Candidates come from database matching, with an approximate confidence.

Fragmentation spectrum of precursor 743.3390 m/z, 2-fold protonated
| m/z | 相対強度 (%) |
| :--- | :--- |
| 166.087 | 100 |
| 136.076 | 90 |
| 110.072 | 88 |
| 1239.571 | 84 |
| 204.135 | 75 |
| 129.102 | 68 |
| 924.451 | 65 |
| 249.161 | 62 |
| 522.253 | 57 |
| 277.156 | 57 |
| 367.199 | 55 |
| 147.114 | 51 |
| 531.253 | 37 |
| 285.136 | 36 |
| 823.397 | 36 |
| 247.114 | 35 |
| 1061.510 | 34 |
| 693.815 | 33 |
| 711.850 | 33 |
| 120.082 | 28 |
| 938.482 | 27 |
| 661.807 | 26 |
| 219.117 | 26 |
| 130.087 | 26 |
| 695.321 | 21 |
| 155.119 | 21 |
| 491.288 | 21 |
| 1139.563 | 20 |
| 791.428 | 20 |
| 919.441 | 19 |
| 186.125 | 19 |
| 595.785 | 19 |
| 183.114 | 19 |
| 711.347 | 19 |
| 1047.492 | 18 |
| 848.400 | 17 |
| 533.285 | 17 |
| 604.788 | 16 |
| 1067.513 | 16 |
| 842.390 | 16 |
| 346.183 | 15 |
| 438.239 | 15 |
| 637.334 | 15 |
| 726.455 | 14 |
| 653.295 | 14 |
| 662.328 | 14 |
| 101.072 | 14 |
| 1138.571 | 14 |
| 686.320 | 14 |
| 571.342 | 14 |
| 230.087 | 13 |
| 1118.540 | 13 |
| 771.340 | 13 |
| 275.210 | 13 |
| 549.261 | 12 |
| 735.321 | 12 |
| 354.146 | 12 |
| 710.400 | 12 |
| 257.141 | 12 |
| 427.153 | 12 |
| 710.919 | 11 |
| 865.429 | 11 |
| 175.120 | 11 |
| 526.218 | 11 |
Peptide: VM(ox)GDEFNWSEKK (0.99)
Precursor error: +1.9 ppm
Cleavages seen: 7 of 11
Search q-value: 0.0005
From protein: Glycerol-3-phosphate dehydrogenase, mitochondrial (GUT2, P32191)
Organism: Saccharomyces cerevisiae
Precursor neutral mass: 1484.663 Da
Residues whose order the peaks leave open: G3-D4, F6-W8, S9-E10
Annotated peaks: 120.082 imm(F), 129.102 y1-H2O, 130.087 y1-NH3, 147.114 y1, 183.114 b2-CH4SO, 219.117 a2, 247.114 b2, 275.210 y2, 491.288 y4, 661.807 y11-CH4SO 2+, 693.815 y11 2+, 711.347 precursor-CH4SO 2+, 938.482 y7, 1067.513 y8, 1239.571 y10

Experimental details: The sample was prepared from Saccharomyces cerevisiae. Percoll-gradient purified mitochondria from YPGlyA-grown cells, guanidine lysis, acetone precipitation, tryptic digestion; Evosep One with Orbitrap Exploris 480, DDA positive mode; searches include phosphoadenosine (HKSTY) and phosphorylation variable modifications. The sample: material: mitochondria; genotype: fmp40 deletion; method: Orbitrap Exploris 480, DDA positive mode. Digestion was done with trypsin. MS2 fragmentation method: HCD.